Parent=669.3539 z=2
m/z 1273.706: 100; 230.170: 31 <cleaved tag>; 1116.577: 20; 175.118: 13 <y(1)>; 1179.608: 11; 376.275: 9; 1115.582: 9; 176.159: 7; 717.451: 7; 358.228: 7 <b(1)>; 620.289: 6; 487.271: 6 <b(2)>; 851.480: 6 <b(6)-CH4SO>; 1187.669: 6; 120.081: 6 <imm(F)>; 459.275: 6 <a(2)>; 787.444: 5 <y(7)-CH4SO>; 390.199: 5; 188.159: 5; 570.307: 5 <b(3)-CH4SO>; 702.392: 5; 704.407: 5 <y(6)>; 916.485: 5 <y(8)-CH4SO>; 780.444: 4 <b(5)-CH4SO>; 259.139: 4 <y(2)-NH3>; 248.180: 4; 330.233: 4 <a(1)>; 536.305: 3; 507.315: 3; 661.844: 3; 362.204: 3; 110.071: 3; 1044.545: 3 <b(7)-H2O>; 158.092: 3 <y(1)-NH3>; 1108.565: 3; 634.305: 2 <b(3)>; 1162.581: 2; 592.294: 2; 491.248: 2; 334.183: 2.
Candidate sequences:
1) (+229.16)-QEM(+15.99)PLAFTR (prob. 90%)
PTMs: a TMT 6/10/11-plex tag on the N-terminus and oxidation on M3
Theoretical neutral mass: 1336.7012 Da
Error: -5.9 ppm
Share of listed intensity explained: 34%
Bonds covered: 4 of 8
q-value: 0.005
Protein: Vinculin (NEMVEDRAFT_v1g245872, A7SKI3)
Measured neutral mass: 1336.693 Da
Residues whose order the peaks leave open: P4-T8

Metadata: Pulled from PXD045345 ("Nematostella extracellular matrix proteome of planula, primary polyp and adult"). Sample source (organism): Nematostella vectensis. Sample details: material: decellularized mesoglea (extracellular matrix). Digest: trypsin. The spectra were recorded on Q Exactive.